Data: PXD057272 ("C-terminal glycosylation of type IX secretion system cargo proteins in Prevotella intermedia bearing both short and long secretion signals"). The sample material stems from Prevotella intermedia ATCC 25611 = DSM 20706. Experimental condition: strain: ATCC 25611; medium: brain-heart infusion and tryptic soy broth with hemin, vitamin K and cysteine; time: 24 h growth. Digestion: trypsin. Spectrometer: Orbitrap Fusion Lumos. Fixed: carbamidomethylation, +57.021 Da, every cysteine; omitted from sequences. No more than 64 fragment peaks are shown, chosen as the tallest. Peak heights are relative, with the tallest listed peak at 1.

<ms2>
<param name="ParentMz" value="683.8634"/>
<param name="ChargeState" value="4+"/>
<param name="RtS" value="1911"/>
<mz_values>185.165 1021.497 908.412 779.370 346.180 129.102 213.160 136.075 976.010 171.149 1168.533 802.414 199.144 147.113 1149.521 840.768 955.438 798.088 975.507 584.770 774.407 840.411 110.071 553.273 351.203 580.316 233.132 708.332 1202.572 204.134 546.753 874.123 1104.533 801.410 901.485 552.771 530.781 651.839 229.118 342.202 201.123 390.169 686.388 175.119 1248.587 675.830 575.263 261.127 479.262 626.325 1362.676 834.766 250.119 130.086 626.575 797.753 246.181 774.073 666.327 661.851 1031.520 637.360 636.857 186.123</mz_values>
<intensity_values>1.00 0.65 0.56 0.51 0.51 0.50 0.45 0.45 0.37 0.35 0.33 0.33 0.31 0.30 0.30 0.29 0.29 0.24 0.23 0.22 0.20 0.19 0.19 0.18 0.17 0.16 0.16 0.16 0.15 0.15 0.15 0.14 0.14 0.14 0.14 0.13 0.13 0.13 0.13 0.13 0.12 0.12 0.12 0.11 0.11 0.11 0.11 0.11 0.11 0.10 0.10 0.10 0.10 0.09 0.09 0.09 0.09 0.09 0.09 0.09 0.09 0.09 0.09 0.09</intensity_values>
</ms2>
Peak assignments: Imm-H = 110.071, y1-H2O = 129.102, y1-NH3 = 130.086, Imm-Y = 136.075, y1 = 147.113, a2 = 185.165, b2 = 213.160, y2 = 246.181, b3 = 342.202, y10++ = 546.753, y11++ = 575.263, b13++ = 636.857, b13++ iso1 = 637.360, b14++ = 686.388, y23+++ = 774.073, y23+++ iso1 = 774.407, y24+++ = 797.753, y24+++ iso1 = 798.088, y8 = 840.411, y25+++ = 840.768, y9 = 955.438, y19++ = 975.507, y19++ iso1 = 976.010, y11 = 1149.521, y12 = 1248.587
ID: IVEAGGKQPHLAAVLVGHDGGSETYVK
Estimated confidence: 0.99
Formula: C121H194N34O38
Calculated mass: 2731.4293 Da
Bond coverage: 13 of 26
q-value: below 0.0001
Taxon: Prevotella intermedia
Residues the ladder does not order: I1-V2, G5-Q8, P9-A13, G20-Y25
Probable co-eluting peptide: VVM[Oxidation]LEANDQFGK/2 at m/z 683.83, with b2 = 199.144, y2 = 204.134, b3 = 346.180, y3 = 351.203, y4 = 479.262, y6 = 708.332, y7 = 779.370, y8 = 908.412, y9 = 1021.497, y10 = 1168.533